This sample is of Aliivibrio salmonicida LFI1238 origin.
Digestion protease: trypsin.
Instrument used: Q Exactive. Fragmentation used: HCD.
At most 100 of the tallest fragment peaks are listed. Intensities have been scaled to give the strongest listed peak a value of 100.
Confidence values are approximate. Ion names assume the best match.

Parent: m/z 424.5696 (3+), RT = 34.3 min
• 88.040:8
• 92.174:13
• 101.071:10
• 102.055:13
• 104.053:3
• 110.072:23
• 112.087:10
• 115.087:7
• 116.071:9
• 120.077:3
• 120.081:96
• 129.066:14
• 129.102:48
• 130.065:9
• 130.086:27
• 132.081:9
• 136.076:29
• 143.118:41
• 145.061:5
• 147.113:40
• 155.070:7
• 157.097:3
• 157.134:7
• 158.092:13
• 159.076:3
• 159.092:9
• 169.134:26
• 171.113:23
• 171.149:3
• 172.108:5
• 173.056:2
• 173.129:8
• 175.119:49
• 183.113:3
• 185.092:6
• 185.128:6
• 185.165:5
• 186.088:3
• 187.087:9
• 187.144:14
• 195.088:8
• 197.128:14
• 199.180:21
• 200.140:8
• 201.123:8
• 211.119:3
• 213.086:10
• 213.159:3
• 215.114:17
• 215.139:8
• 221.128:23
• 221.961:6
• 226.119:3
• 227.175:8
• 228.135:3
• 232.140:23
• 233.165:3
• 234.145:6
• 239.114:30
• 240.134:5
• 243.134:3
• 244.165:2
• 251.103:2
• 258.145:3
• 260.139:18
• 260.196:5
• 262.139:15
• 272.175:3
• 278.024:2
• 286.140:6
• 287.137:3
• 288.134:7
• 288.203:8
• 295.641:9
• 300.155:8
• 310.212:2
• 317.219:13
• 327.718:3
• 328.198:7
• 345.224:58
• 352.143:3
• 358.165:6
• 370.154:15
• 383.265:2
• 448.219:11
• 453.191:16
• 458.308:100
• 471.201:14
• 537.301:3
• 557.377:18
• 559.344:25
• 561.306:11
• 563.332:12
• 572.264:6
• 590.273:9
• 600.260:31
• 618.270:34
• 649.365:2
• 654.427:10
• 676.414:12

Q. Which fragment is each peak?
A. 175.119 (y1 +R); 232.140 (y2 +G); 345.224 (y3 +L); 458.308 (y4 +L); 557.377 (y5 +V); 654.427 (y6 +P); 327.718 (y6 2+); 239.114 (b2 +TH); 370.154 (b3 +M); 471.201 (b4 +T); 618.270 (b5 +F); 358.165 (b6 2+ +P); 158.092 (y1-NH3); 215.114 (y2-NH3); 328.198 (y3-NH3); 352.143 (b3-H2O); 453.191 (b4-H2O); 600.260 (b5-H2O); 211.119 (a2); 590.273 (a5); 143.118 (LG-CO internal); 169.134 (PV-CO internal); 171.113 (LG internal); 185.165 (VL-CO internal); 197.128 (PV internal); 199.180 (LL-CO internal); 213.159 (VL internal); 227.175 (LL internal); 310.212 (PVL internal); 383.265 (VLLG internal); 104.053 (immonium M); 110.072 (immonium H); 112.087 (immonium R-NH3); 120.081 (immonium F)

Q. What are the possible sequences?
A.
- THMTFPVLLGR, probability 99%

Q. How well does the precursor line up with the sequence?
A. m/z (calc) = 424.5691; error = +1.1 ppm.